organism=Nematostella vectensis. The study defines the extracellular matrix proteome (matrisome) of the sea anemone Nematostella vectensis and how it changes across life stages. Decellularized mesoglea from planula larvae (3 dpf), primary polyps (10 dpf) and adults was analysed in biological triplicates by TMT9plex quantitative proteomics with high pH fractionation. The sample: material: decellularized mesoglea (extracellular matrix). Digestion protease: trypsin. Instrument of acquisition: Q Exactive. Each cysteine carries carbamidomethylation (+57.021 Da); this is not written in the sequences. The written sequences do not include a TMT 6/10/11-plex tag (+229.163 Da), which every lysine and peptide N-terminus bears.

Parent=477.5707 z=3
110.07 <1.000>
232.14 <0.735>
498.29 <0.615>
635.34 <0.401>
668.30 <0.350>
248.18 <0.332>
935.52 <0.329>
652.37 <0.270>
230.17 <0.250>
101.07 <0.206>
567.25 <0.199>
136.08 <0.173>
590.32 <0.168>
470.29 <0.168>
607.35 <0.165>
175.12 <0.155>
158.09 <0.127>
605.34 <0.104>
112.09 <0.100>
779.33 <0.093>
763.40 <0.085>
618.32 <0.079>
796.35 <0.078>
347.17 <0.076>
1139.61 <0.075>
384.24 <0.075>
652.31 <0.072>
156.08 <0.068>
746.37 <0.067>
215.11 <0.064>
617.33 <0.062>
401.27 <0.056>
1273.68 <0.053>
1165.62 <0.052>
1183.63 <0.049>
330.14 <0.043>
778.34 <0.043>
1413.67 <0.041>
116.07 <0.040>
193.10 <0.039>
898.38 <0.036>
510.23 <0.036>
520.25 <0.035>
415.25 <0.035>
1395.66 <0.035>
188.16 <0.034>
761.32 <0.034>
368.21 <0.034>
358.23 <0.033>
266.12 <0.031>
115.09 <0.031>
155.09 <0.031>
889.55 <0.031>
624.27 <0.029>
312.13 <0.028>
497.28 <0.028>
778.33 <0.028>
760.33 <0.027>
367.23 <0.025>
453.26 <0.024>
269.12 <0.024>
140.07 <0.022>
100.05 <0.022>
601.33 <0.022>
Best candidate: PGNHQTGYDGR
Match confidence: 99%
Modifications: only the fixed ones
Calculated mass: 1429.6901 Da
Mass error: +0.1 ppm
Share of listed intensity explained: 70%
Source protein: Uncharacterized protein (NEMVEDRAFT_v1g214960, A7SNH9)
Organism: Nematostella vectensis
Peptide ends: one end was not made by the enzyme
Ions assigned:
110.07 <1.000> <immonium H>
232.14 <0.735> <y2+>
498.29 <0.615> <b3+>
635.34 <0.401> <b4+>
668.30 <0.350> <y6+>
248.18 <0.332> <?>
935.52 <0.329> <?>
652.37 <0.270> <?>
230.17 <0.250> <cleaved tag>
101.07 <0.206> <immonium Q>
567.25 <0.199> <y5+>
136.08 <0.173> <immonium Y>
590.32 <0.168> <?>
470.29 <0.168> <a3+>
607.35 <0.165> <a4+>
175.12 <0.155> <y1+>
158.09 <0.127> <y1-NH3+>
605.34 <0.104> <?>
112.09 <0.100> <immonium R-NH3>
779.33 <0.093> <y7-NH3+>
763.40 <0.085> <b5+>
618.32 <0.079> <b4-NH3+>
796.35 <0.078> <y7+>
347.17 <0.076> <y3+>
1139.61 <0.075> <?>
384.24 <0.075> <b2+>
652.31 <0.072> <?>
156.08 <0.068> <?>
746.37 <0.067> <b5-NH3+>
215.11 <0.064> <y2-NH3+>
617.33 <0.062> <b4-H2O+>
401.27 <0.056> <?>
1273.68 <0.053> <?>
1165.62 <0.052> <?>
1183.63 <0.049> <?>
330.14 <0.043> <y3-NH3+>
778.34 <0.043> <y7-H2O+>
1413.67 <0.041> <?>
116.07 <0.040> <?>
193.10 <0.039> <?>
898.38 <0.036> <?>
510.23 <0.036> <y4+>
520.25 <0.035> <?>
415.25 <0.035> <?>
1395.66 <0.035> <?>
188.16 <0.034> <?>
761.32 <0.034> <?>
368.21 <0.034> <?>
358.23 <0.033> <?>
266.12 <0.031> <internal-HQ>
115.09 <0.031> <?>
155.09 <0.031> <?>
889.55 <0.031> <?>
624.27 <0.029> <?>
312.13 <0.028> <?>
497.28 <0.028> <?>
778.33 <0.028> <?>
760.33 <0.027> <?>
367.23 <0.025> <?>
453.26 <0.024> <?>
269.12 <0.024> <?>
140.07 <0.022> <?>
100.05 <0.022> <?>
601.33 <0.022> <?>